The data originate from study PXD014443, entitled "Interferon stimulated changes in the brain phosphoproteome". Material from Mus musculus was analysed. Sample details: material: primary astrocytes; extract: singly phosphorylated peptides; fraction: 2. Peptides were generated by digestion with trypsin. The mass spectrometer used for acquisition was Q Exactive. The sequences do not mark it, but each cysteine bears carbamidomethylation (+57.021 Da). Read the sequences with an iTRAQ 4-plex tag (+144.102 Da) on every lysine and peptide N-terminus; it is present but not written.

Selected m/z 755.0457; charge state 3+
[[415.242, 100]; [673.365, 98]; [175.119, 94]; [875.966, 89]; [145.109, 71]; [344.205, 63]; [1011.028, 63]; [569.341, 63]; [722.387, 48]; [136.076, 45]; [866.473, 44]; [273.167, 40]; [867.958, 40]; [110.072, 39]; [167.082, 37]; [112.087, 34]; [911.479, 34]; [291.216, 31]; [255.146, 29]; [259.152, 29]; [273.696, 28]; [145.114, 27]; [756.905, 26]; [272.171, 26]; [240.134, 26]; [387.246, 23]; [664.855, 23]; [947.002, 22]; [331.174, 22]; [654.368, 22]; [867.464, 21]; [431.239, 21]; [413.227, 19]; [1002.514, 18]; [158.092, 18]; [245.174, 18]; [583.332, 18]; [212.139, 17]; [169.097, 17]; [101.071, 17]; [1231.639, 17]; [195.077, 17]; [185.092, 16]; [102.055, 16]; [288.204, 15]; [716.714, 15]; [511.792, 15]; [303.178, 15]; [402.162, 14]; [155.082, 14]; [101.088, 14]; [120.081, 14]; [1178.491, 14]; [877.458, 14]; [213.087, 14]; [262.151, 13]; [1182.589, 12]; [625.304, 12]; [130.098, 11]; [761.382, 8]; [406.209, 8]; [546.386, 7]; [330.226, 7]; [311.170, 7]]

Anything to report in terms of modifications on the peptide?
Yes - phosphorylation on S8.

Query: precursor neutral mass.
The m/z less the proton mass (1.00728), all multiplied by 3, is 2262.115 Da.

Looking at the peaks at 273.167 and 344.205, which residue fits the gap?
The distance between the peaks is 71.038, which fits the residue mass of alanine (A), 71.037.

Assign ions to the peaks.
{"y1": 175.119, "y2": 272.171, "y5": 569.341, "y8": 866.473, "y9++": 511.792, "y12++": 673.365, "b1": 273.167, "b2": 344.205, "b3": 415.242, "b5": 583.332, "b6": 654.368, "y1-NH3": 158.092, "y2-NH3": 255.146, "y11-NH3": 1231.639, "y12-NH3++": 664.855, "y17-H3PO4++": 875.966, "y18-H3PO4++": 911.479, "y19-H3PO4++": 947.002, "a1": 245.174, "a3": 387.246, "precursor-H3PO4+++": 722.387, "internal AP": 169.097, "internal AAP": 240.134, "internal AAPA": 311.170, "Imm-Q": 101.071, "Imm-E": 102.055, "Imm-R-NH3": 112.087, "cleaved tag": 145.109}

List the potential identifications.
{"QAAPAAPS[Phospho]PPERPAEPVTPR": "strong"}

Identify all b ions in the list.
b1, b2, b3, b5 and b6.

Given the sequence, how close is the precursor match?
Expected m/z 755.0499; deviation -5.6 ppm.